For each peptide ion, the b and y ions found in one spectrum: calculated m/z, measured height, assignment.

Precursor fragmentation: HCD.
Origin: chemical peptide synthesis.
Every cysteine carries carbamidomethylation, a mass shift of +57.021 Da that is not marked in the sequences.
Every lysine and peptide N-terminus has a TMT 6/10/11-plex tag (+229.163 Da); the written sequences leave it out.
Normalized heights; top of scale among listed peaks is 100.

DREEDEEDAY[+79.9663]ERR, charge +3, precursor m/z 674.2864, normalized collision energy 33
166.114	5	y2²⁺
175.119	36	y1
251.153	3	b2²⁺
315.674	4	b3²⁺
331.220	10	y2
345.197	9	b1
380.195	10	b4²⁺
387.668	19	y5²⁺
437.709	100	b5²⁺
445.182	6	y6²⁺
502.230	16	b6²⁺
509.703	6	y7²⁺
566.751	19	b7²⁺
574.224	15	y8²⁺
624.265	71	b8²⁺
631.738	4	y9²⁺
659.783	10	b9²⁺
703.292	4	y4
774.329	28	y5
781.298	4	b10²⁺
838.831	4	y12²⁺
845.820	9	b11²⁺
874.410	10	b5
889.356	8	y6
923.870	26	b12²⁺
1147.442	12	y8
1247.522	5	b8

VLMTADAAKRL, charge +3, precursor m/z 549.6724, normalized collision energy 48
132.102	8	y1
288.203	10	y2
329.239	100	b1
358.753	2	y4²⁺
394.271	46	y5²⁺
442.323	97	b2
451.785	2	y6²⁺
487.303	3	y7²⁺
537.827	3	y8²⁺
573.363	48	b3
603.347	14	y9²⁺
659.889	6	y10²⁺
674.411	24	b4
680.407	3	b9²⁺
745.448	10	b5
787.535	13	y5
860.475	28	b6
902.562	4	y6
931.512	5	b7
973.599	5	y7
1002.549	3	b8
1074.647	7	y8
1205.687	9	y9
1318.771	4	y10

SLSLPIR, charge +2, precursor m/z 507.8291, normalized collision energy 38
175.119	89	y1
288.203	2	y2
317.202	18	b1
385.256	15	y3
430.286	13	b2
498.340	6	y4
517.318	58	b3
585.372	13	y5
630.402	100	b4
698.456	12	y6
727.455	10	b5
840.539	17	b6

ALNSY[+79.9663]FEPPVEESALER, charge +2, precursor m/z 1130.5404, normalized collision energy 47
175.119	53	y1
301.207	100	b1
304.162	8	y2
414.291	35	b2
417.246	5	y3
488.283	5	y4
528.334	31	b3
575.315	19	y5
615.366	23	b4
704.357	9	y6
833.400	3	y7
858.396	5	b5
1005.464	4	b6
1029.521	3	y9
1126.574	14	y10
1134.507	5	b7

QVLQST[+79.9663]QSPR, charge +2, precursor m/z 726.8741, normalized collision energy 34
175.119	100	y1
272.172	68	y2
358.229	92	b1
359.204	32	y3
457.297	41	b2
487.262	53	y4
570.381	43	b3
698.440	59	b4

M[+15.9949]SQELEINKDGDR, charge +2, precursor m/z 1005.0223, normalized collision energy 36
175.119	67	y1
347.167	100	y3
377.206	7	b1
462.194	7	y4
644.857	3	y9²⁺
721.339	7	b4
773.407	10	y11²⁺
816.923	10	y12²⁺
819.452	7	y5
917.966	7	b12²⁺
933.495	13	y6
1046.579	20	y7
1175.622	10	y8
1288.706	17	y9
1417.748	7	y10
1545.807	7	y11
1632.839	13	y12
1662.877	3	b10

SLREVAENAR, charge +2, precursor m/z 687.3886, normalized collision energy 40
175.119	100	y1
246.156	15	y2
317.202	21	b1
360.199	41	y3
407.753	4	b5²⁺
430.286	13	b2
443.271	5	b6²⁺
472.749	3	y8²⁺
489.242	4	y4
507.793	21	b7²⁺
529.291	7	y9²⁺
560.279	12	y5
564.814	30	b8²⁺
586.387	5	b3
600.333	21	b9²⁺
659.347	28	y6
715.430	6	b4
788.390	26	y7
814.498	4	b5
885.536	5	b6
1014.578	25	b7
1128.621	25	b8

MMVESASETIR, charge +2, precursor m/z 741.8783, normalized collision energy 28
175.119	88	y1
288.203	10	y2
361.211	100	b1
389.251	60	y3
492.251	65	b2
591.320	51	b3
676.362	13	y6
720.362	99	b4
763.394	80	y7
807.394	23	b5
878.431	28	b6
892.437	52	y8
965.463	28	b7
991.505	57	y9
1094.506	50	b8
1122.546	93	y10
1195.554	56	b9
1308.638	18	b10